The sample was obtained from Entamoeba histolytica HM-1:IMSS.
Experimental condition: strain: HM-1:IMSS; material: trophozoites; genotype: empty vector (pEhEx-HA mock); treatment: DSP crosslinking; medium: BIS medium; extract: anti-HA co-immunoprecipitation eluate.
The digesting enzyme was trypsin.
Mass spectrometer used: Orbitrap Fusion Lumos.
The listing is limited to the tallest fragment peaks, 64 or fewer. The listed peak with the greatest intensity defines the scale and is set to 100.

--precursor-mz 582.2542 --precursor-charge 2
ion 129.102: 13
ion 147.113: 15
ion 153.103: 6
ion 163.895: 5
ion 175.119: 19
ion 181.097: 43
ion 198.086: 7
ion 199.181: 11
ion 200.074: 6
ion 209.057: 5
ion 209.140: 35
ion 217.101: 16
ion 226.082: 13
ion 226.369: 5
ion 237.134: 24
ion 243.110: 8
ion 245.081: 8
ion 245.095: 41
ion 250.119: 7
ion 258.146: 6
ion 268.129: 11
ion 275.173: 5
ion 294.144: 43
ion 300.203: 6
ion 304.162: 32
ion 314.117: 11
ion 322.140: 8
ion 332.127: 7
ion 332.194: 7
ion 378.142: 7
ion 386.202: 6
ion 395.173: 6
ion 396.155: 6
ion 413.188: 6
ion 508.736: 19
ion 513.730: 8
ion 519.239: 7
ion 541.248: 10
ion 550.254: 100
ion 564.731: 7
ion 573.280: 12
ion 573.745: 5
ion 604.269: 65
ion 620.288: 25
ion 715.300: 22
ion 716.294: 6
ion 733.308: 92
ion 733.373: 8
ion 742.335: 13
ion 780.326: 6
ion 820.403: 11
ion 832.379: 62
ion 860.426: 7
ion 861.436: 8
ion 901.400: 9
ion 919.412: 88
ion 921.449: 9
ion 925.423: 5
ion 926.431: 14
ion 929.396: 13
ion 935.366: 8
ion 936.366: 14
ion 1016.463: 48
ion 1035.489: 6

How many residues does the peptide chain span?
Residues: 10.

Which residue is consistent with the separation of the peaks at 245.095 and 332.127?
The gap comes to 87.032. The residue that fits is serine (S), residue mass 87.032.

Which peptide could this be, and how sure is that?
M[+15.9949]PSVEGNEER
How sure: 99%

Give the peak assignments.
- 175.119: y1
- 181.097: b2-CH4SO
- 217.101: a2
- 245.095: b2
- 268.129: b3-CH4SO
- 304.162: y2
- 314.117: b3-H2O
- 332.127: b3
- 413.188: b4-H2O
- 508.736: y9^2
- 550.254: prec-CH4SO^2
- 573.745: prec-NH3^2
- 604.269: y5
- 715.300: y6-H2O
- 733.308: y6
- 832.379: y7
- 901.400: y8-H2O
- 919.412: y8
- 1016.463: y9

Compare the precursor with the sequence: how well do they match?
The computed m/z is 582.2535; the error is therefore +1.2 ppm.

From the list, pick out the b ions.
b2 and b3.

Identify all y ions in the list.
y1, y2, y5, y6, y7, y8 and y9.

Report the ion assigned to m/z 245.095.
The ion b2 gives the peak at m/z 245.095; it corresponds to the first 2 residues (MP), charge 1+.